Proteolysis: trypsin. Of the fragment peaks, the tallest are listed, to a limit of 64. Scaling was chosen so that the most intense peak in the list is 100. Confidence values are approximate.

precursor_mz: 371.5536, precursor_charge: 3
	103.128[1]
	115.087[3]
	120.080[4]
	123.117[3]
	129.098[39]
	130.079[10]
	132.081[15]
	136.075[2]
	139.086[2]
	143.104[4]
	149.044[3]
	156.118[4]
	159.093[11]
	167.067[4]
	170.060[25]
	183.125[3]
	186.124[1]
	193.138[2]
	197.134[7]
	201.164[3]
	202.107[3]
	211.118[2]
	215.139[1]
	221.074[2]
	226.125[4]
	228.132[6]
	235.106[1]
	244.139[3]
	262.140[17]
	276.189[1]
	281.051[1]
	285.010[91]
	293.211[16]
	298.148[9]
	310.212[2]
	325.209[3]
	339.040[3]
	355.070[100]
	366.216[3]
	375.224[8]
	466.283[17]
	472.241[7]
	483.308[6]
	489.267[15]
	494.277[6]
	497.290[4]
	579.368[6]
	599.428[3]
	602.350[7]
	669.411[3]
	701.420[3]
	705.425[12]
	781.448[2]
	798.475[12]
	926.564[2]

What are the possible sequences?
WKPVLNLDK
How sure: very strong, 99%

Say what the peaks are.
262.140 = y2; 375.224 = y3; 489.267 = y4; 602.350 = y5; 701.420 = y6; 798.475 = y7; 926.564 = y8; 472.241 = y4-NH3; 781.448 = y7-NH3; 494.277 = b4-NH3; 159.093 = imm. W

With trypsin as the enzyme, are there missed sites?
No.

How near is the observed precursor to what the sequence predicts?
Theoretical m/z 371.5536; mass error 0.0 ppm.

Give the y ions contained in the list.
y2, y3, y4, y5, y6, y7 and y8.